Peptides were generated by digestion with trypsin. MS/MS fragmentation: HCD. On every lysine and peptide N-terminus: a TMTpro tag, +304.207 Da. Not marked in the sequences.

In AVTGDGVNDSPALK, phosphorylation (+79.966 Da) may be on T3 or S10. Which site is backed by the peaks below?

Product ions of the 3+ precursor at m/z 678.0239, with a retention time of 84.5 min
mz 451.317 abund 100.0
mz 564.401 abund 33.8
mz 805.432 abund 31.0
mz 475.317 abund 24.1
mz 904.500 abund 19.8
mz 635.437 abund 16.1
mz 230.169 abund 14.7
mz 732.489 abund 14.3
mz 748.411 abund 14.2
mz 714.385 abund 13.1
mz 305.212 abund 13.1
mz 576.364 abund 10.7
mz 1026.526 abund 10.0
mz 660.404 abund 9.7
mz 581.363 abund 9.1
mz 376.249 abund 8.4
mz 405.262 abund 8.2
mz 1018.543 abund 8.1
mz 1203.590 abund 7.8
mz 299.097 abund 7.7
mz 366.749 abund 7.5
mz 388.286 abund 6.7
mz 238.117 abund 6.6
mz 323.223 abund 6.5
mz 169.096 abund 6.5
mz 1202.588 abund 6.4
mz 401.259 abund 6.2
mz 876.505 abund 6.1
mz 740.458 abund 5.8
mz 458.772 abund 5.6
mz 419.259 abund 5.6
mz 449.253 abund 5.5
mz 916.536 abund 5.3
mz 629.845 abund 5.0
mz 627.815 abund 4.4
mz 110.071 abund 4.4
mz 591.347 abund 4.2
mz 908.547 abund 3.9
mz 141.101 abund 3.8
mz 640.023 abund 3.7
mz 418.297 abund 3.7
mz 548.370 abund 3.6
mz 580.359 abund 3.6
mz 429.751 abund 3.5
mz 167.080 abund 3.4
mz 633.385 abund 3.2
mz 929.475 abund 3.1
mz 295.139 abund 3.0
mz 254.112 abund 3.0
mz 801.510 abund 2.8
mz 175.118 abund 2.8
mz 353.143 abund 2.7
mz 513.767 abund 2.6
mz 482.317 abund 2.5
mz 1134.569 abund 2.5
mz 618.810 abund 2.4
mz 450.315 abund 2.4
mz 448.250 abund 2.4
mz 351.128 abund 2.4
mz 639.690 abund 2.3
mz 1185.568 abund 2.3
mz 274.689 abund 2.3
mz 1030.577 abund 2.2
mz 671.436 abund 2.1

Modification at S10 explains b5 at 748.411, b6 at 805.432 and b7 at 904.500; modification at T3 does not. Answer: S10 (AVTGDGVNDS(+79.97)PALK).

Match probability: 99%
Peaks accounted for:
y1	451.317
y2	564.401
y3	635.437
y4	732.489
y4^2	366.749
b1	376.249
b2	475.317
b3	576.364
b4	633.385
b5	748.411
b6	805.432
b7	904.500
b8	1018.543
y5-98	801.510
y5-98^2	401.259
y6-98	916.536
y6-98^2	458.772
y7-98	1030.577
b10-98	1202.588
a3	548.370
a7	876.505
internal PA-28	141.101
internal PA	169.096
tag ion	305.212
b10-98 isotope	1203.590